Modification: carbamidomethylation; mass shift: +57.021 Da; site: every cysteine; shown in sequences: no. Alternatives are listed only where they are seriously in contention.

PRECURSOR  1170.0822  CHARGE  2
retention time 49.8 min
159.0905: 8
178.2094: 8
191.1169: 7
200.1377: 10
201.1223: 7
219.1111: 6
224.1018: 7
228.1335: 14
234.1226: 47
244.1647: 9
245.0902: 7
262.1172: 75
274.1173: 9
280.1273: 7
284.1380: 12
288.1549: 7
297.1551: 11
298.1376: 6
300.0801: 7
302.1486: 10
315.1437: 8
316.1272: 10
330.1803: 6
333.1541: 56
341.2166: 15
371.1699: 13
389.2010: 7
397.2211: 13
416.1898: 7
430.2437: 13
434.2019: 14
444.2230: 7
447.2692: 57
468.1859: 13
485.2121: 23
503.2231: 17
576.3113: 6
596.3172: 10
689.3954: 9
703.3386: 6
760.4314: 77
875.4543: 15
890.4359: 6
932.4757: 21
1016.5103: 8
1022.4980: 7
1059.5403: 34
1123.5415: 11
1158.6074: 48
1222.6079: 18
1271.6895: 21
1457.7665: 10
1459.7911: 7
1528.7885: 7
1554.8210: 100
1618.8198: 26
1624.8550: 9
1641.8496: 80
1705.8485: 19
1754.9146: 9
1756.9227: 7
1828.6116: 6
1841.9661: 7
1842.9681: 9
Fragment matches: W immonium (159.0905); internal FA-CO (191.1169); internal SI (201.1223); internal FA (219.1111); a2 (234.1226); b2-NH3 (245.0902); b2 (262.1172); internal PW (284.1380); internal SIS (288.1549); b3-H2O (315.1437); b3-NH3 (316.1272); b3 (333.1541); internal SPW (371.1699); internal TSIS (389.2010); internal PWI (397.2211); b4-H2O (416.1898); y3-NH3 (430.2437); b4 (434.2019); y3 (447.2692); b5-H2O (503.2231); y4 (576.3113); y5 (689.3954); b7-H2O (703.3386); y6 (760.4314); y7 (875.4543); y8 (1022.4980); y9-CH4SO (1059.5403); y9 (1123.5415); y10-CH4SO (1158.6074); y10 (1222.6079); y11-CH4SO (1271.6895); y12-CH4SO (1457.7665); y13-CH4SO (1554.8210); y13 (1618.8198); y14-CH4SO (1641.8496); y14 (1705.8485); y16-CH4SO (1841.9661); y16-CH4SO M+1 (1842.9681)
Top candidate: NFATSISPWIVTM[Oxidation]DALEPFR[Dimethyl]
Confidence: probable, 85%
PTMs: oxidation on M13 and dimethylation on R20
Elemental formula: C108H163N25O31S
Theoretical neutral mass: 2338.1668 Da
Precursor error: -7.2 ppm
Source protein: fumarylacetoacetase (Fjoh_3411, A5FED7)
Position in protein: 263-282
Organism: Flavobacterium johnsoniae
Precursor neutral mass: 2338.150 Da
Order taken from the database: N1-F2, S5-I6, P8-I10, P18-R20

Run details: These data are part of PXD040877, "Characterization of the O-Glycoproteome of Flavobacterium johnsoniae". Sample from Flavobacterium johnsoniae UW101. Experimental condition: strain: UW101; material: soluble fraction; extract: SDS-PAGE gel bands, trypsin digest. The protein sample was treated with trypsin for digestion. Instrument = Orbitrap Fusion Lumos.